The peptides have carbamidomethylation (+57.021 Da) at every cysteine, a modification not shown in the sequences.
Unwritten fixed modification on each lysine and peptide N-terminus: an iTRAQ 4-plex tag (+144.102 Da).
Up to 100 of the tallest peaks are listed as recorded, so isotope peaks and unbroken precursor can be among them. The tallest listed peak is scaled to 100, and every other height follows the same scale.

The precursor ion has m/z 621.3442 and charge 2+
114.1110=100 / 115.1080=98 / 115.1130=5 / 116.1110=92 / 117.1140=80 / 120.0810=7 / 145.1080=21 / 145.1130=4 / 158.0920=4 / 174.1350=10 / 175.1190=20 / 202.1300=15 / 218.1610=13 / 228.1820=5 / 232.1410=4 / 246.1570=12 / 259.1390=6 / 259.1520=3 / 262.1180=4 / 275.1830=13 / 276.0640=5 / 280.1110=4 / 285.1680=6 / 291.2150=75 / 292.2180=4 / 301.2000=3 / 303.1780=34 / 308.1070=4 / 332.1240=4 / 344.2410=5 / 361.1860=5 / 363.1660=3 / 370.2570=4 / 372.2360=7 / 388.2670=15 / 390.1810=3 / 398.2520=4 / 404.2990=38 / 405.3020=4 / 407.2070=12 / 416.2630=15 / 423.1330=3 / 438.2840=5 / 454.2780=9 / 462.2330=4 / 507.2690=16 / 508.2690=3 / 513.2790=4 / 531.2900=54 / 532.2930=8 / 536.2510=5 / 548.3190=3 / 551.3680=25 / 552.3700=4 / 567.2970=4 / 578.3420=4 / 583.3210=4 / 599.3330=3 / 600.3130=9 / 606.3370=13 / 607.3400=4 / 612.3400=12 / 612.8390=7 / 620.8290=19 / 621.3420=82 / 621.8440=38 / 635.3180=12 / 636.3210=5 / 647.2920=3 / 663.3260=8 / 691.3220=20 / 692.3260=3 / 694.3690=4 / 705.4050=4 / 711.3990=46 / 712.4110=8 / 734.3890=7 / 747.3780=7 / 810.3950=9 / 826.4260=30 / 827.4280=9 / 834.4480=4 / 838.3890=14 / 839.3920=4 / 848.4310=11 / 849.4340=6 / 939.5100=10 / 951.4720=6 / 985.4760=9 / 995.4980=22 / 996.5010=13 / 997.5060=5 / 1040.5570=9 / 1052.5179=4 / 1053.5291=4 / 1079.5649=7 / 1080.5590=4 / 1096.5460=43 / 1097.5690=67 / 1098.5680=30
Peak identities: {"291.22": "y1", "404.30": "y2", "551.37": "y3", "711.40": "y4", "826.43": "y5", "939.51": "y6", "1040.56": "y7", "202.13": "b1", "303.18": "b2", "416.26": "b3", "531.29": "b4", "691.32": "b5", "838.39": "b6", "951.47": "b7", "694.37": "y4-NH3", "285.17": "b2-H2O", "398.25": "b3-H2O", "513.28": "b4-H2O", "174.14": "a1", "275.18": "a2", "388.27": "a3", "663.33": "a5", "810.40": "a6", "612.34": "p-H2O²⁺", "621.34": "p²⁺", "276.06": "internal DC", "280.11": "internal CF-CO", "308.11": "internal CF", "423.13": "internal DCF", "120.08": "imm F", "145.11": "cleaved tag", "114.11": "reporter", "115.11": "reporter", "115.11": "reporter", "116.11": "reporter", "117.11": "reporter", "292.22": "y1 M+1", "405.30": "y2 M+1", "532.29": "b4 M+1", "552.37": "y3 M+1", "612.84": "p-H2O²⁺ M+1", "621.84": "p²⁺ M+1", "692.33": "b5 M+1", "827.43": "y5 M+1", "839.39": "b6 M+1"}
Suggested sequence: GTIDCFLK
Assignment confidence: very high
Modified residues: only the fixed ones | Calculated mass: 1240.6729 Da | Matched intensity: 68% | Backbone bonds with an ion: 7 of 7 | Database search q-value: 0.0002 | From protein: ADP/ATP translocase 4 (Slc25a31, Q3V132) | Residues: 264-271 | Residues the ladder does not order: none

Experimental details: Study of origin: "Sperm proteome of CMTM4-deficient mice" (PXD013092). Organism: Mus musculus. Sample conditions: material: sperm; itraq mix: Cmtm4 knockout and wild type. Protease for the digest: trypsin. Instrument for these spectra: Q Exactive.